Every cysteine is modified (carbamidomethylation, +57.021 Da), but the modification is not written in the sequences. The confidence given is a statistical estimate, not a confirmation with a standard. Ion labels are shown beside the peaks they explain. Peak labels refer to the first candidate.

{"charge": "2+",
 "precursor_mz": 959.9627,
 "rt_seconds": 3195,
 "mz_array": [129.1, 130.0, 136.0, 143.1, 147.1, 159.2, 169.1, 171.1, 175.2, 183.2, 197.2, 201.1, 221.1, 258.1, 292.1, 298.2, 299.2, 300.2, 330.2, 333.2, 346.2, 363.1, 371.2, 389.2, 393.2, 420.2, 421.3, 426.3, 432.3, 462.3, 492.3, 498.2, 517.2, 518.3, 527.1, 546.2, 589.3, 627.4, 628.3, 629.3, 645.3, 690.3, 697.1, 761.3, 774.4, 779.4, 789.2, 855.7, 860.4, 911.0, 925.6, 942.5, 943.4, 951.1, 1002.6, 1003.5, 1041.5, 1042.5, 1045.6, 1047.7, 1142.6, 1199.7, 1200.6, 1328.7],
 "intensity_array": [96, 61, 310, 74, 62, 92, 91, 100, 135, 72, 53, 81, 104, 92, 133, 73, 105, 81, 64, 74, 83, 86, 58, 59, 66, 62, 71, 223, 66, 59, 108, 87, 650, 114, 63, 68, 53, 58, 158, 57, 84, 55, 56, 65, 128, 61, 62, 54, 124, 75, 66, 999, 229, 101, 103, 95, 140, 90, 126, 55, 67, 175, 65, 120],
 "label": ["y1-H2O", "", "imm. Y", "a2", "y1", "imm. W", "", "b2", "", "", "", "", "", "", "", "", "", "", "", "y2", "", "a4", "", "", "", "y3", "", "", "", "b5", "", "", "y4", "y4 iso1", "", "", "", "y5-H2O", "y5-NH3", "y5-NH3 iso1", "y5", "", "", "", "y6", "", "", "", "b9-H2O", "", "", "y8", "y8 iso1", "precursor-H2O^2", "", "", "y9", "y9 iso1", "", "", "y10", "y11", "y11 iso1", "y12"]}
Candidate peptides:
  VAYGAEEGTVPAEQPSWK | 99%
Modified residues: none
Molecular formula: C86H127N21O29
Theoretical neutral mass: 1917.9109 Da
Mass error: -0.0 ppm
Bond coverage: 13 of 17
Order not shown by the fragments: V1-A2, Y3-A5, P11-A12

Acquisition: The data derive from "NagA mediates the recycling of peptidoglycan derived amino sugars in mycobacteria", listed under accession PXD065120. This sample is of Mycolicibacterium smegmatis origin. Recorded for this sample: material: whole cells; medium: Middlebrook 7H9; time: mid-exponential phase (OD600 0.8); genotype: nagA deletion mutant. Enzymatic digestion was performed using trypsin. The mass spectrometer was Orbitrap Fusion. Fragment m/z values are accurate only to about 0.5.